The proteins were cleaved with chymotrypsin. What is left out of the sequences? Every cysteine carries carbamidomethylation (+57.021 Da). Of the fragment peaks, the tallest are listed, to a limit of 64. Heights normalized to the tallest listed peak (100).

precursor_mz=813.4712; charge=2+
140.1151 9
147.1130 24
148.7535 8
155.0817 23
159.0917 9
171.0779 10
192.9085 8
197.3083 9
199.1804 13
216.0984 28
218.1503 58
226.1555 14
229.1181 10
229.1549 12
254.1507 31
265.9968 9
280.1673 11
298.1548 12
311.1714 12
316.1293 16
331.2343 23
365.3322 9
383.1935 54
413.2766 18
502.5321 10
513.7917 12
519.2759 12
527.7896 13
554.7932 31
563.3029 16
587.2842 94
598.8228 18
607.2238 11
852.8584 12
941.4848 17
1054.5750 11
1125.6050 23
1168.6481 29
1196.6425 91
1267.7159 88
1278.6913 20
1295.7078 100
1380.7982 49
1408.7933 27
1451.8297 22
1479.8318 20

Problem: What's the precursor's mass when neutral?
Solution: 1624.928 Da. Working: subtract the proton mass 1.00728 from the m/z, then multiply by 2.

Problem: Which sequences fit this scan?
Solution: NTNAGIVRDLAAVIAK, confident, 99%

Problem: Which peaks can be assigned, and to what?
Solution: 147.1130 = y1; 216.0984 = b2; 218.1503 = y2; 229.1181 = DL internal; 331.2343 = y3; 413.2766 = y4-NH3; 519.2759 = b10-NH3²⁺; 527.7896 = b10²⁺; 554.7932 = b11-NH3²⁺; 563.3029 = b11²⁺; 598.8228 = b12²⁺; 941.4848 = b9; 1054.5750 = b10; 1125.6050 = b11; 1168.6481 = a12; 1196.6425 = b12; 1267.7159 = a13; 1278.6913 = b13-NH3; 1295.7078 = b13; 1380.7982 = a14; 1408.7933 = b14; 1451.8297 = a15; 1479.8318 = b15

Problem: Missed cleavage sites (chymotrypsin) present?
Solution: 1; cleavage was missed after L10.

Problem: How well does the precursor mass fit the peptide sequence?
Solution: m/z (calc) = 813.4703; error = +1.1 ppm.

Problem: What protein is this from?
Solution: Malate dehydrogenase, mitochondrial (mdh-2, O02640), residues 119 to 134.

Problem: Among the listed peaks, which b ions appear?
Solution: b2, b9, b10, b11, b12, b13, b14 and b15.